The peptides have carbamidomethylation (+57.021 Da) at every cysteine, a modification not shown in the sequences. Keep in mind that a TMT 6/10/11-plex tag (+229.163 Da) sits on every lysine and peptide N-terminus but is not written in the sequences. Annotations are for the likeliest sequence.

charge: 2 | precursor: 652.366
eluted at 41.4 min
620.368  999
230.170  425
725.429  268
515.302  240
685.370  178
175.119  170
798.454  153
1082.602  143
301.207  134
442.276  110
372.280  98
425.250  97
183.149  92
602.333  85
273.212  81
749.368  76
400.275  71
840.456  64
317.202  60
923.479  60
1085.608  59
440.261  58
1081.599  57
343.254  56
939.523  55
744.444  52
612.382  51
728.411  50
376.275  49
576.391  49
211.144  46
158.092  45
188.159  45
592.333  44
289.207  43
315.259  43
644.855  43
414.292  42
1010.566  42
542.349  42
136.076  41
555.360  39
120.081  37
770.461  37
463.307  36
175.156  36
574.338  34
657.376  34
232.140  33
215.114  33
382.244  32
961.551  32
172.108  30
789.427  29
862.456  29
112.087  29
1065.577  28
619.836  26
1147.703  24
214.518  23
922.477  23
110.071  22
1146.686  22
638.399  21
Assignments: y1 175.119; y2 232.140; y4 442.276; y5 555.360; y7 789.427; b1 301.207; b2 400.275; b3 515.302; b4 602.333; b5 749.368; b6 862.456; y1-NH3 158.092; y2-NH3 215.114; y4-NH3 425.250; y6-CH4SO 638.399; y6-NH3 685.370; y7-CH4SO 725.429; y8-CH4SO 840.456; y9-CH4SO 939.523; b6-CH4SO 798.454; a1 273.212; a2 372.280; a4 574.338; precursor-CH4SO 2+ 620.368; R-NH3 immonium 112.087; tag ion 230.170
Best match: AVDSM(+15.99)IPIGR
Probability correct: 99%
Also possible: none
Elemental formula: C53[13C]4H99N14[15N]O17S | Monoisotopic mass: 1302.7169 Da | Explained intensity: 68% | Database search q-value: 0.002 | Observed mass: 1302.717 Da | Order taken from the database: P7-I8

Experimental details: The protease here was trypsin.